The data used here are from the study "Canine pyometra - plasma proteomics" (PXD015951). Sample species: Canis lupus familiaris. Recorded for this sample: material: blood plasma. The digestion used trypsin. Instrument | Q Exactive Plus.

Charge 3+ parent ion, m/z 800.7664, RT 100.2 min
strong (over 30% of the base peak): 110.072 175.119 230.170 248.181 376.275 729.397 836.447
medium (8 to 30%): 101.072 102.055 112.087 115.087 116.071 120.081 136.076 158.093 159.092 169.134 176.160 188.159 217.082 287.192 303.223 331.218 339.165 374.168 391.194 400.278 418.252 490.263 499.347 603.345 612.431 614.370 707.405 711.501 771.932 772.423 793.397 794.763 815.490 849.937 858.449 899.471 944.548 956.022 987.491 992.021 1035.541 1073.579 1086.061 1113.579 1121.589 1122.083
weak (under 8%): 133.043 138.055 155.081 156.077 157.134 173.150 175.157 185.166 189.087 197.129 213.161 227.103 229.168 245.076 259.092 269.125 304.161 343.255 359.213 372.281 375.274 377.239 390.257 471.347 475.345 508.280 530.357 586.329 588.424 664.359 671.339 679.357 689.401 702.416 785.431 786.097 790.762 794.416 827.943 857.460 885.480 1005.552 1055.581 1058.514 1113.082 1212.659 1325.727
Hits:
- (+229.16)-TSPVDEEALREELVLVSER	confident
Molecular formula: C100[13C]4H175N26[15N]O37
Explained intensity: 57%
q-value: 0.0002
Precursor neutral mass: 2399.277 Da
Fragment ions:
intact tag: 230.170
y1: 175.119
b5: 729.397
y14^2: 836.447
y12^2: 707.405
b14^2: 899.471
b1: 331.218
b12^2: 793.397
Imm-E: 102.055
b2: 418.252
b6: 858.449
y1-NH3: 158.093
b15^2: 956.022
y9: 1073.579
Imm-R-NH3: 112.087
b13^2: 849.937
y7: 815.490
parent-H2O^3: 794.763
y13^2: 771.932
b7: 987.491
b18^2: 1113.579
y5: 603.345
y3-NH3: 374.168
y17^2: 992.021
SE internal: 217.082
b4: 614.370
y18^2: 1035.541
a1: 303.223
y4: 490.263
PV-CO internal: 169.134
y3: 391.194
y8: 944.548
y6: 702.416
b16^2: 1005.552
a2: 390.257
SE-CO internal: 189.087
y2: 304.161
y10-NH3: 1212.659
LV-CO internal: 185.166
b8: 1058.514
y5-NH3: 586.329
EE internal: 259.092
PV internal: 197.129
DE internal: 245.076
LV internal: 213.161
y9-H2O: 1055.581
y11-NH3: 1325.727
b10^2: 664.359
y14-NH3^2: 827.943